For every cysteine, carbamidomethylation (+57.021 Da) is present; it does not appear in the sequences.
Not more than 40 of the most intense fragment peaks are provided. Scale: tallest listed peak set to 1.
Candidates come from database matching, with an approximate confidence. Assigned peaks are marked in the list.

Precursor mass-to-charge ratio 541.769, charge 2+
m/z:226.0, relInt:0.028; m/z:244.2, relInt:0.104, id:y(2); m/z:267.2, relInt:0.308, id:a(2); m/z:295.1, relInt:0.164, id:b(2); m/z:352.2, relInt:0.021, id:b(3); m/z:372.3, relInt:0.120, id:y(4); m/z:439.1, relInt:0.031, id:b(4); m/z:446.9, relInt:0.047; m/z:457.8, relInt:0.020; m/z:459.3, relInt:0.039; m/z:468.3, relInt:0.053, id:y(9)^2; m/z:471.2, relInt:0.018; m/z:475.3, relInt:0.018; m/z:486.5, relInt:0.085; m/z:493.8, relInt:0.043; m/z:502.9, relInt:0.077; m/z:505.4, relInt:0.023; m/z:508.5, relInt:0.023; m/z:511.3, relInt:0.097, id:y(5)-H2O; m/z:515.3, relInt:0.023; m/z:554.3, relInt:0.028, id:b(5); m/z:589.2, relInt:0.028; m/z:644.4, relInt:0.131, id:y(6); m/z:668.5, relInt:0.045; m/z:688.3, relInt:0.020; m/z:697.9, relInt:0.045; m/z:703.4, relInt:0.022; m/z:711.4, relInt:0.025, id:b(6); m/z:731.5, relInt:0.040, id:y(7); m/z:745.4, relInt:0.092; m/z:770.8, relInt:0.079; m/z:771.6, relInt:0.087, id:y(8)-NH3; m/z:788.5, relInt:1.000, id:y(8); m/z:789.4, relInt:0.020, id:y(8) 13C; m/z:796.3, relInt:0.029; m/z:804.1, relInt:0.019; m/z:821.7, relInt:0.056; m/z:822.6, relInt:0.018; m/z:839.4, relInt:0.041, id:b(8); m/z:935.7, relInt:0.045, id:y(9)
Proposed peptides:
1) FFGSDR[Deamidated]GAPK, probability 0.90
Molecular formula: C49H71N13O15; Share of listed intensity explained: 72%; Cleavages seen: 7 of 9; Observed mass: 1081.523 Da; Residues whose order the peaks leave open: G7-A8, P9-K10

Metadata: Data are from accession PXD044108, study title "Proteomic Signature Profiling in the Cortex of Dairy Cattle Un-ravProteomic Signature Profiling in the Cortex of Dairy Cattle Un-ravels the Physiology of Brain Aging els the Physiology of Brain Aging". The biological material was derived from Bos taurus. Conditions of this sample: material: brain cortex; health: healthy; treatment: adult (7-12 years). Proteolysis was carried out with trypsin. The fragmentation method was CID, and the measurements were made on LTQ Orbitrap. Expect fragment mass errors of up to 0.5 m/z.